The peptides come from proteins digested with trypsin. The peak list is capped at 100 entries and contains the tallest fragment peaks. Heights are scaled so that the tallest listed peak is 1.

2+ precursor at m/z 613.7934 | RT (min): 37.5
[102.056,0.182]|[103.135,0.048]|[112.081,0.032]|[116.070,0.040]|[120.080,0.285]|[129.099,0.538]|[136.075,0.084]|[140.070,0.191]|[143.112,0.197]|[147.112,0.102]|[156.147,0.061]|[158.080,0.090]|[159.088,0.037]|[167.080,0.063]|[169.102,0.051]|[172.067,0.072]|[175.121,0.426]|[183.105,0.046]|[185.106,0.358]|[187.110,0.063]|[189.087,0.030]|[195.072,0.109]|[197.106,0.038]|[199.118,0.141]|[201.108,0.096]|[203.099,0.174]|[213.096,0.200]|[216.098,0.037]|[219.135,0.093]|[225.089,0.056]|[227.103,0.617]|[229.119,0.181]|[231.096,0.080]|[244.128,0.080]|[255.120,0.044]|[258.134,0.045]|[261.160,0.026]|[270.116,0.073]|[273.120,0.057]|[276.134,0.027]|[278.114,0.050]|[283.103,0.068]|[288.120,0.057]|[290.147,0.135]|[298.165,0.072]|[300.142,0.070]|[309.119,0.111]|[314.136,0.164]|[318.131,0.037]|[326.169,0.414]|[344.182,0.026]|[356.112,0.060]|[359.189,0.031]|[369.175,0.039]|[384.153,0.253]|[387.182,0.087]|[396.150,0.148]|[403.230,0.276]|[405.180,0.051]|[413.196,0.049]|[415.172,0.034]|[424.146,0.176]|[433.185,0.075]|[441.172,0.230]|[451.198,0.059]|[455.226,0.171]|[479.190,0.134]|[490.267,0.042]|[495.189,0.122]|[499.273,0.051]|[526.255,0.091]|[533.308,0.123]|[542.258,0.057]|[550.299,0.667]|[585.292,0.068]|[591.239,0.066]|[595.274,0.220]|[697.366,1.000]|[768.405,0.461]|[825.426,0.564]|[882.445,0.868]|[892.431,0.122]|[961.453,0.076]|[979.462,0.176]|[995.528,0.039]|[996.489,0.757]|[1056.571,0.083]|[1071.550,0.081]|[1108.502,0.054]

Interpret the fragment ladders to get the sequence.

For the precursor at m/z 613.7934 in charge state 2+, the neutral mass is 1225.572 Da.

y ladder from the C-terminus, baseline water + proton = 19.018:
y1 175.121: +156.103 = R
y2 290.147: +115.026 = D
y3 403.230: +113.083 = L/I
y4 550.299: +147.069 = F
y5 697.366: +147.067 = F
y6 768.405: +71.039 = A
y7 825.426: +57.021 = G
y8 882.445: +57.019 = G
y9 996.489: +114.044 = N
Gap from the last y ion to MH+: 230.09 = possibly E + T, or M + V (order not shown)

Putting the steps together: (230.09 Da)NGGAFFLDR. This is not a full sequence. I and L are not distinguished.

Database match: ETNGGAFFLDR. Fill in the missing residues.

230.09 Da is ET, whose residues add up to 230.090.
Total: 1225.573 Da calculated, 1225.572 Da from the precursor.

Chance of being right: 99%
Peak labels: 175.121 y1, 290.147 y2, 403.230 y3, 550.299 y4, 697.366 y5, 768.405 y6, 825.426 y7, 882.445 y8, 996.489 y9, 231.096 b2, 273.120 y2-NH3, 979.462 y9-NH3, 384.153 b4-H2O, 441.172 b5-H2O, 102.056 a1, 216.098 internal TN, 229.119 internal LD, 261.160 internal FL, 276.134 internal GAF, 120.080 F immonium